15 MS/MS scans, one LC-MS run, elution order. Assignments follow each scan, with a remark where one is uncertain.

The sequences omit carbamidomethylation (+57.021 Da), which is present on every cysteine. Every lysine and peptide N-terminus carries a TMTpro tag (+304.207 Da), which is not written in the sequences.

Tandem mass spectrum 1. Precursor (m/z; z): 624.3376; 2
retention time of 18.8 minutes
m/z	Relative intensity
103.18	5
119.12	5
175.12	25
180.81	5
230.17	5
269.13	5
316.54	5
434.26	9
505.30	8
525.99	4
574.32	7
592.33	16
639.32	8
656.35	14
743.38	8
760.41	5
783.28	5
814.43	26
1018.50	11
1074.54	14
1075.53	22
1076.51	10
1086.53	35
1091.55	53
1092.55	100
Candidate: EASPAGGAQR
Confidence in the match: 0.85
Other candidates: none in contention
Theoretical neutral mass: 1246.6591 Da
Matched intensity: 31%
Cleavages seen: 5 of 9
Residues the ladder does not order: P4-A5, G6-Q9
Ions assigned:
y9	814.43
y1	175.12
b3	592.33
y7	656.35
b1	434.26
y7-NH3	639.32
y8	743.38
b2	505.30
b3-H2O	574.32
b5	760.41

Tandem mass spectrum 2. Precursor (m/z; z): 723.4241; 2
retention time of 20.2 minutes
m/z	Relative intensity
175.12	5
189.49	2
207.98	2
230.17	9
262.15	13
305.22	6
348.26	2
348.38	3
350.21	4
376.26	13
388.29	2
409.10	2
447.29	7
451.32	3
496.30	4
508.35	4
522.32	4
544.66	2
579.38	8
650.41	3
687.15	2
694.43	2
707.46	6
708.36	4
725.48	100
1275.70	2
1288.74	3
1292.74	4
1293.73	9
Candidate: unassigned

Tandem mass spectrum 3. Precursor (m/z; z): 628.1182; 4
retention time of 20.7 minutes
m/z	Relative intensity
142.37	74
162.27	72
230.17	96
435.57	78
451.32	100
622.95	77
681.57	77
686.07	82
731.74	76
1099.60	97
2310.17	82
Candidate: no reliable match

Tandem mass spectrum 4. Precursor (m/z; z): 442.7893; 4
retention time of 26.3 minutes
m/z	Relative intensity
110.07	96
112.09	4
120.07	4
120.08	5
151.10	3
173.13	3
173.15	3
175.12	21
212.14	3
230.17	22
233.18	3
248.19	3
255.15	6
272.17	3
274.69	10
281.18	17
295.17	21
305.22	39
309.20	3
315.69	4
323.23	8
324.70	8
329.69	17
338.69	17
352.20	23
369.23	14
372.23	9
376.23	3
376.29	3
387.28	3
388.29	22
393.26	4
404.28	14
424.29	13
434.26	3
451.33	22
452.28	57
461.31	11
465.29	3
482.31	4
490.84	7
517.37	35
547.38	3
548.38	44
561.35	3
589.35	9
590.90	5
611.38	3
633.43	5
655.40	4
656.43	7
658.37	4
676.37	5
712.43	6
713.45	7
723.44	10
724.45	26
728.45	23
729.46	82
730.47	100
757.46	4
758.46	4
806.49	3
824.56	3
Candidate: unknown

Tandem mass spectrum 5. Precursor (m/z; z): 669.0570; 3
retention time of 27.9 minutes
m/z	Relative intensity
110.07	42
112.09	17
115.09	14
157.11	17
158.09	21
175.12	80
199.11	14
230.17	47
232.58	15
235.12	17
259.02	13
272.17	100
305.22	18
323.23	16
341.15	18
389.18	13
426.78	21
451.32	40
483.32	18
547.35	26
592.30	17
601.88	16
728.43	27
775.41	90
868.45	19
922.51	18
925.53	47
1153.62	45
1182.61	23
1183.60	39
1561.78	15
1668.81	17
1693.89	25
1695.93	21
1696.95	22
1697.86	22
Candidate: KDLQHPNEFIR
Confidence in the match: 0.75
Other candidates: none in contention
Ions assigned:
y6	775.41
y1	175.12
y9	1153.62
Imm-H	110.07
b4^2	547.35
b2^2	426.78
y1-NH3	158.09
intact tag	305.22
b3^2	483.32
y1-H2O	157.11
Imm-R-NH3	112.09

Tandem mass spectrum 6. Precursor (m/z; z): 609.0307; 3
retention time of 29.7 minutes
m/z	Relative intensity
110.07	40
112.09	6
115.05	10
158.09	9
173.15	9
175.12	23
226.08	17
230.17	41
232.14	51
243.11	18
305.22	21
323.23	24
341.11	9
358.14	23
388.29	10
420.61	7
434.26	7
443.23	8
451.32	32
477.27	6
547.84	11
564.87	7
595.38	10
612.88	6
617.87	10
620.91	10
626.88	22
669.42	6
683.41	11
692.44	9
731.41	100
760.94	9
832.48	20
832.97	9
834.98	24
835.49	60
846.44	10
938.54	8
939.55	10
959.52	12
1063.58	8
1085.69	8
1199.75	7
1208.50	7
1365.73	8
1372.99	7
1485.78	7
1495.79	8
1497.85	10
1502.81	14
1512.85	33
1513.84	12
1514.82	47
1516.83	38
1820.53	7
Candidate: KELDQVISER
Confidence in the match: 0.75
Other candidates: none in contention
Ions assigned:
y6	731.41
y1	175.12
intact tag	305.22
y8	959.52
b4^2	547.84
y7	846.44
y1-NH3	158.09
Imm-R-NH3	112.09

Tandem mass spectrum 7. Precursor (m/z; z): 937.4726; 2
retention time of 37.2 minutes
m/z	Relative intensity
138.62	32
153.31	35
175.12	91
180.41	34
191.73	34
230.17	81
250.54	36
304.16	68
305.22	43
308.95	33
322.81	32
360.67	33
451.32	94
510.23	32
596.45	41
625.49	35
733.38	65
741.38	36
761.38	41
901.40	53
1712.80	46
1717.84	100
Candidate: GYSECIVTIGGEER
Confidence in the match: 0.90
Other candidates: none in contention
Theoretical neutral mass: 1872.9212 Da
Matched intensity: 30%
Cleavages seen: 5 of 13
Species: Mus musculus
Residues the ladder does not order: G1-E4, I6-V7, T8-E12
Ions assigned:
y1	175.12
y2	304.16
b5	901.40
intact tag	305.22
y7	761.38
b4	741.38

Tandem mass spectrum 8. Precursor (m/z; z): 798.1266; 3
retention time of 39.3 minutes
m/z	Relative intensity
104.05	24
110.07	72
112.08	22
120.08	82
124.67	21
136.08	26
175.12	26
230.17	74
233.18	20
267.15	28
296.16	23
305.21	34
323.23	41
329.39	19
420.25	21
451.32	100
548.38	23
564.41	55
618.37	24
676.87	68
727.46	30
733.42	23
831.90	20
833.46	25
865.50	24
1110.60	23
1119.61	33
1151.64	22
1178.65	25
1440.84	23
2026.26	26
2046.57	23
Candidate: DKEEQNLEAYIK
Confidence in the match: 0.95
Other candidates: none in contention
Theoretical neutral mass: 2391.3467 Da
Matched intensity: 35%
Cleavages seen: 6 of 11
Species: Mus musculus
Residues the ladder does not order: K2-N6, E8-A9
Ions assigned:
y1	451.32
b6^2	676.87
y2	564.41
intact tag	305.21
y3	727.46
Imm-Y	136.08
b9^2	833.46
b7^2	733.42
b1	420.25

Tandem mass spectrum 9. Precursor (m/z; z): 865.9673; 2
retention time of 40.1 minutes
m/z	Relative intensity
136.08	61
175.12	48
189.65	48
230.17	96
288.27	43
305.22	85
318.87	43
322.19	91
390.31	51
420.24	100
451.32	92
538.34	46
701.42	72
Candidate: unidentified

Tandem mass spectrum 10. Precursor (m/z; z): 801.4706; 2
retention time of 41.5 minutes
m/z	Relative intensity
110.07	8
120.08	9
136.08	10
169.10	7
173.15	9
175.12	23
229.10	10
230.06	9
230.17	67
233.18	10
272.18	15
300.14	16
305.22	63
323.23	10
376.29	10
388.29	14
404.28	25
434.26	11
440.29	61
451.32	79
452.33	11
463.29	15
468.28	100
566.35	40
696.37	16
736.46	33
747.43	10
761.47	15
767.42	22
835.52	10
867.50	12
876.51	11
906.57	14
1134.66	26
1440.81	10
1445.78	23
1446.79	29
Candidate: unassigned

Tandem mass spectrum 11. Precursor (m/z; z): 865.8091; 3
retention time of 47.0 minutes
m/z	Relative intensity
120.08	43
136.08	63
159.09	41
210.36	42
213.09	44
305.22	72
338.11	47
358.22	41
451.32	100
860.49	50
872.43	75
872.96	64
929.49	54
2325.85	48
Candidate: unassigned

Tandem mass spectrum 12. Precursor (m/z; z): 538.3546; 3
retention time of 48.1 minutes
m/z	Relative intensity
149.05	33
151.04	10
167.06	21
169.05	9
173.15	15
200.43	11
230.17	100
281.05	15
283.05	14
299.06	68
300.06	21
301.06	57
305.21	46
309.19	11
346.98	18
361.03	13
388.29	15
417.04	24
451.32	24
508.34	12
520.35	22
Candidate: no reliable match

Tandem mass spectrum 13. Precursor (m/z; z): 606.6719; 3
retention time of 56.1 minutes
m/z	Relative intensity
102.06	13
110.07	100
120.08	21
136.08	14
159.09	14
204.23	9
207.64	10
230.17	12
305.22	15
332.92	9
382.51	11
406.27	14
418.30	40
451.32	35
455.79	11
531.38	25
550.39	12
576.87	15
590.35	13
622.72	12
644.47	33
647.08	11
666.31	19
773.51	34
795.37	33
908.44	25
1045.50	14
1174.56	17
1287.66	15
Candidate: no peptide assigned

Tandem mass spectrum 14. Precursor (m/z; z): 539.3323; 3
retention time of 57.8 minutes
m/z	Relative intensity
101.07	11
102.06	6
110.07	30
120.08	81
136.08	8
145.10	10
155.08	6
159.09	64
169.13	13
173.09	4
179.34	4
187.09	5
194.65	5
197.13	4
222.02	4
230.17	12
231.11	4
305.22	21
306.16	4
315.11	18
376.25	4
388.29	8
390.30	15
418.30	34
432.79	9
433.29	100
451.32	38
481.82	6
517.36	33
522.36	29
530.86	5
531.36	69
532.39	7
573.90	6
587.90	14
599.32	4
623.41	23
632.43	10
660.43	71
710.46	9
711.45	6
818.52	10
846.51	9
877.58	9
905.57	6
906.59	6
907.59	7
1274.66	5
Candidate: IIEWFTAK
Confidence in the match: 0.85
Other candidates: none in contention
Theoretical neutral mass: 1614.9631 Da
Matched intensity: 49%
Cleavages seen: 6 of 7
Species: Mus musculus
Residues the ladder does not order: I2-E3
Ions assigned:
Imm-F	120.08
b3	660.43
Imm-W	159.09
y1	451.32
b1	418.30
y2	522.36
y3	623.41
intact tag	305.22
a1	390.30
a4	818.52
TA-CO internal	145.10
b4	846.51
Imm-E	102.06
TA-H2O internal	155.08
TA internal	173.09

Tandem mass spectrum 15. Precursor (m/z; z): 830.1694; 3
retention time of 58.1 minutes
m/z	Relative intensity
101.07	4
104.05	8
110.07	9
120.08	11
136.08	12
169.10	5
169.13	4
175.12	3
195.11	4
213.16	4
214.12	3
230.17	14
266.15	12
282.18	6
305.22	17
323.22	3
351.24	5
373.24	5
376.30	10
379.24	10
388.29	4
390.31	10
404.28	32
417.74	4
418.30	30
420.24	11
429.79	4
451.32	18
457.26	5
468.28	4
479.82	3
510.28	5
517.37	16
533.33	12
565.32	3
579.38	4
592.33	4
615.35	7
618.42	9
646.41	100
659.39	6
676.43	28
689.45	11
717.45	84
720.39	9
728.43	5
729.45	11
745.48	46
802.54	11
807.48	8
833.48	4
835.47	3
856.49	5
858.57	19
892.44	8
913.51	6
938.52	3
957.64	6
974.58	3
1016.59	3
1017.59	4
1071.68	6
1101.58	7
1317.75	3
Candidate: no reliable match

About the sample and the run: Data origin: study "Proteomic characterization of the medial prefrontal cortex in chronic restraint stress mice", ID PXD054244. Sample source (organism): Mus musculus. Recorded for this sample: material: medial prefrontal cortex. Digestion protease: trypsin. Acquisition was done on Orbitrap Fusion Lumos.